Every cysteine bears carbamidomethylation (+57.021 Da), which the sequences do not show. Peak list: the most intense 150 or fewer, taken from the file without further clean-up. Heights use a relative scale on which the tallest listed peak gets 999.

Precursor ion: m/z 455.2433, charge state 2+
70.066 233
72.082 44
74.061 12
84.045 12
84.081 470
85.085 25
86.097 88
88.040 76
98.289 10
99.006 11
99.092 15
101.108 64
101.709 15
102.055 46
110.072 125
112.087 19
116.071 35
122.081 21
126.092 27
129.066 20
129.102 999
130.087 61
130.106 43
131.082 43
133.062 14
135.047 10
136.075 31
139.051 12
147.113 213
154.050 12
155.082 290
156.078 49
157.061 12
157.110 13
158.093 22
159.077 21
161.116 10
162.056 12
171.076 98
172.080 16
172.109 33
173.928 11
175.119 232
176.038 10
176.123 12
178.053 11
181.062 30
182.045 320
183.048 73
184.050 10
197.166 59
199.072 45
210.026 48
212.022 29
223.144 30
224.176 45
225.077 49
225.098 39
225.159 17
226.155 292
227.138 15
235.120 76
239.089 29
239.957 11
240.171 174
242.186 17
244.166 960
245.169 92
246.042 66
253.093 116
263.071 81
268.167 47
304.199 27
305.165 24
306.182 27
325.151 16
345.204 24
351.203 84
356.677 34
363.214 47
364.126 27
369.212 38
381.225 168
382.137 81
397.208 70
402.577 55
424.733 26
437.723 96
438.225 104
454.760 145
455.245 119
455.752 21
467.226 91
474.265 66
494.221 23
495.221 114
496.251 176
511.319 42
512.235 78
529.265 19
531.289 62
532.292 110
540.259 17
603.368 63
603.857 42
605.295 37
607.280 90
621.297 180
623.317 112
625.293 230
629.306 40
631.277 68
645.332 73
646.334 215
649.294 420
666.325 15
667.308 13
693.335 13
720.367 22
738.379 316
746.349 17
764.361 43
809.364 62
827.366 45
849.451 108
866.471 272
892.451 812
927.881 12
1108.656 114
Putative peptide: [Carbamyl]-KLEDHPK
Probability correct: 90%
PTMs: carbamylation on the N-terminus; Formula: C39H64N12O13; Precursor error: +0.5 ppm; Bonds covered: 6 of 6; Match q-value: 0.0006; Protein match: Elongation factor 1-alpha (TEF1, P02994); Location: 384-390; Protein's organism: Saccharomyces cerevisiae; Observed mass: 908.472 Da; Residues the ladder does not order: none
Annotated peaks: 70.066 immonium P, 84.045 immonium E-H2O, 84.081 immonium K-NH3, 85.085 immonium K-NH3 13C, 86.097 immonium L/I, 88.040 immonium D, 101.108 immonium K, 102.055 immonium E, 110.072 immonium H, 129.102 y1-H2O, 130.087 y1-NH3, 130.106 y1-H2O 13C, 147.113 y1, 172.109 b1, 226.155 y2-H2O, 227.138 y2-NH3, 244.166 y2, 245.169 y2 13C, 268.167 b2-NH3, 325.151 b5-NH3^2, 363.214 y3-H2O, 364.126 internal EDH-H2O, 381.225 y3, 382.137 internal EDH, 397.208 b3-NH3, 455.245 parent^2, 495.221 internal LEDH, 496.251 y4, 512.235 b4-NH3, 529.265 b4, 607.280 y5-H2O, 625.293 y5, 649.294 b5-NH3, 666.325 b5, 720.367 y6-H2O, 738.379 y6, 746.349 b6-NH3

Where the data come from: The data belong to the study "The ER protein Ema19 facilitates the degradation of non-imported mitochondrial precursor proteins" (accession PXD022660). The study's record names Chlamydomonas reinhardtii and Saccharomyces cerevisiae. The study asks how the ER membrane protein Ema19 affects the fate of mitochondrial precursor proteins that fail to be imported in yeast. Recorded for this sample: material: cell lysate; medium: full medium with 2% glucose; extract: GFP-Trap co-immunoprecipitation, on-bead tryptic digest. The proteins underwent trypsin digestion. Measurements were performed with Q Exactive HF as the instrument. Fragment peaks have been charge-reduced to 1+ wherever their charge could be determined.